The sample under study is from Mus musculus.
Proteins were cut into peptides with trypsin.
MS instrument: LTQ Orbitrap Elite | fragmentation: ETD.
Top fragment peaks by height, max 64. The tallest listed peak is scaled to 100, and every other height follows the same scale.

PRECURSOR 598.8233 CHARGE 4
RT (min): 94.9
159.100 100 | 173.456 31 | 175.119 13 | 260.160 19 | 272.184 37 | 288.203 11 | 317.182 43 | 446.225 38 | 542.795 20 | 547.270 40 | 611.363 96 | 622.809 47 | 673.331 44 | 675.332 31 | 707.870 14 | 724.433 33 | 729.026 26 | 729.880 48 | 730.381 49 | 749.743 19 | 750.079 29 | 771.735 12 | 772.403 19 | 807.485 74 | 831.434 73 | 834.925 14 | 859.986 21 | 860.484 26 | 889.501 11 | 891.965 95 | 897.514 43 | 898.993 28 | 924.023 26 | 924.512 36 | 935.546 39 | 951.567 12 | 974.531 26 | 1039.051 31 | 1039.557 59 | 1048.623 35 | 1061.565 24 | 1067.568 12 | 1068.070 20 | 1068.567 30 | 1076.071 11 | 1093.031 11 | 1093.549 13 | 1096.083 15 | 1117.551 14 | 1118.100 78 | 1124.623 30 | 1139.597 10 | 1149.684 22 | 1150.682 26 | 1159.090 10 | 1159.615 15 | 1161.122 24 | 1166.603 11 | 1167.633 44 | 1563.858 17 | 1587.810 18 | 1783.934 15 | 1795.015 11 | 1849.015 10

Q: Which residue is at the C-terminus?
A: R, that is, arginine.

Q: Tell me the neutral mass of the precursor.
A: By the relation M = (m/z − 1.00728) × 4, M is 2391.264 Da.

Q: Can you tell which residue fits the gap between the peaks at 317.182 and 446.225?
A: The residue mass of glutamate (E) is 129.043, which matches the gap of 129.043.

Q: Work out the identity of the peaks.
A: 175.119 y(1), 288.203 y(2), 724.433 y(6), 951.567 y(8), 159.100 z(1), 272.184 z(2), 611.363 z(5), 807.485 z(7), 935.546 z(8), 1048.623 z(9), 1149.684 z(10), 859.986 z(14) 2+, 924.023 z(15) 2+, 974.531 z(16) 2+, 1039.051 z(17) 2+, 1067.568 z(18) 2+, 749.743 z(19) 3+, 260.160 c(2), 317.182 c(3), 446.225 c(4), 547.270 c(5), 675.332 c(6), 831.434 c(7), 542.795 c(9) 2+, 622.809 c(10) 2+, 673.331 c(11) 2+, 729.880 c(12) 2+, 891.965 c(15) 2+, 1061.565 c(18) 2+, 1118.100 c(19) 2+, 1150.682 z(10)+H, 1563.858 z(13)+H, 730.381 c(12) 2+ isotope, 750.079 z(19) 3+ isotope, 860.484 z(14) 2+ isotope, 1039.557 z(17) 2+ isotope, 1068.070 z(18) 2+ isotope, 1068.567 z(18) 2+ 2nd isotope

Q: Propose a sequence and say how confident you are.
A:
  ELGETQRRPC(cam)TIQVPEPILR, 0.99